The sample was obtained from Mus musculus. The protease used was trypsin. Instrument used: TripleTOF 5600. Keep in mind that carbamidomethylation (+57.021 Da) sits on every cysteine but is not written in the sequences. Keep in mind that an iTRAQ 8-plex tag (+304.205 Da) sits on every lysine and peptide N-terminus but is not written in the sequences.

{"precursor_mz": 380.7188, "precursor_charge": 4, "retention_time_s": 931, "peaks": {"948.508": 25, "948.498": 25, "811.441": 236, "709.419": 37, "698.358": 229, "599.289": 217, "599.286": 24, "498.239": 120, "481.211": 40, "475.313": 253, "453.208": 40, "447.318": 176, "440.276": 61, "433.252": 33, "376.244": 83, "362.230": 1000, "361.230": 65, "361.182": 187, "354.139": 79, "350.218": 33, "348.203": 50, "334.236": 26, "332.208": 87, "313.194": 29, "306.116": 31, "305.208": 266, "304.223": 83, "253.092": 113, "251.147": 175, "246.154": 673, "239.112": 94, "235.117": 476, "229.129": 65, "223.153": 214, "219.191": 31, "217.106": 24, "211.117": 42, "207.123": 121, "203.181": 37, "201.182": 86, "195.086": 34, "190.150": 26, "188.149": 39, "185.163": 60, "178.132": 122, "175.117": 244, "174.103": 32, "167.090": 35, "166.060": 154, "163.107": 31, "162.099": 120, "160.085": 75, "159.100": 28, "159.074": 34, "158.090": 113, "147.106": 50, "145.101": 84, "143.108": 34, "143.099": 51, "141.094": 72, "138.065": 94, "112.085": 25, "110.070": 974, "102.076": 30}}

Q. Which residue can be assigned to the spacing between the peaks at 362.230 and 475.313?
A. The spacing of 113.083 matches leucine or isoleucine (L/I), whose residue mass is 113.084.

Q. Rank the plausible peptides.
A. GIPHLVTHDAR (prob. 99%)

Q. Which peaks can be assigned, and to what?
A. 175.12 (y1) | 246.15 (y2) | 361.18 (y3) | 498.24 (y4) | 599.29 (y5) | 698.36 (y6) | 811.44 (y7) | 948.50 (y8) | 362.23 (b1) | 475.31 (b2) | 709.42 (b4) | 158.09 (y1-NH3) | 229.13 (y2-NH3) | 481.21 (y4-NH3) | 334.24 (a1) | 447.32 (a2) | 207.12 (int. PH-CO) | 211.12 (int. TH-CO) | 223.15 (int. HL-CO) | 235.12 (int. PH) | 239.11 (int. TH) | 251.15 (int. HL) | 253.09 (int. HD) | 348.20 (int. IPH) | 350.22 (int. HLV) | 354.14 (int. THD) | 453.21 (int. VTHD) | 110.07 (imm. H) | 112.09 (imm. R-NH3)

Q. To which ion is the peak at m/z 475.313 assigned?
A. That peak, m/z 475.313, is b2: the first 2 residues (GI), charge 1+.

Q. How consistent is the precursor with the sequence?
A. From the calculated m/z, 380.7216, an error of -7.4 ppm follows.

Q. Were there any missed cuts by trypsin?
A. The peptide contains none.